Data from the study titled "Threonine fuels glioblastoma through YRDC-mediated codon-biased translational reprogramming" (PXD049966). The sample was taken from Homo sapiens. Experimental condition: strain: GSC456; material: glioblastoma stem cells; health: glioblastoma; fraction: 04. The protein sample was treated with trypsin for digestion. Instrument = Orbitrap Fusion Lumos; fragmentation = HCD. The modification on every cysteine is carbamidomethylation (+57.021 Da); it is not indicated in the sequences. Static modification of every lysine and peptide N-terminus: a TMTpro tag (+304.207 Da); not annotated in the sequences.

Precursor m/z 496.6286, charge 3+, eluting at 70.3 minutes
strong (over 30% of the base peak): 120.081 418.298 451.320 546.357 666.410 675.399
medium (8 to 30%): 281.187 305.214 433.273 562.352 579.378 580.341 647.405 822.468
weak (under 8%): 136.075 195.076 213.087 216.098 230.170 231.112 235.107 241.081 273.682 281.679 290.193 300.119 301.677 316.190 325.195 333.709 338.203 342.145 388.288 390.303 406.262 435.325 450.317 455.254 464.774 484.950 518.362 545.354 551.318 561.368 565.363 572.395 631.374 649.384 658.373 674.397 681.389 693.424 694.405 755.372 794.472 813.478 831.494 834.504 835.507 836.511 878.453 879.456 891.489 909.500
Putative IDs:
1) LQEFSQK 0.99
Modified residues: only the fixed ones; Chemical formula: C55[13C]14H112N12[15N]4O19; Theoretical neutral mass: 1486.8641 Da; Intensity explained: 75%; Observed mass: 1486.864 Da; Stretches of unproven order: none
Annotated peaks:
675.399 → b3
451.320 → y1
120.081 → imm(F)
666.410 → y3
546.357 → b2
418.298 → b1
579.378 → y2
562.352 → y2-17
822.468 → b4
647.405 → a3
305.214 → cleaved tag
281.679 → y2-17^2
794.472 → a4
649.384 → y3-17
216.098 → int. SQ
325.195 → y3-17^2
390.303 → a1
909.500 → b5
813.478 → y4
658.373 → b3-17
891.489 → b5-18
235.107 → int. FS
561.368 → y2-18
518.362 → a2
333.709 → y3^2
290.193 → y2^2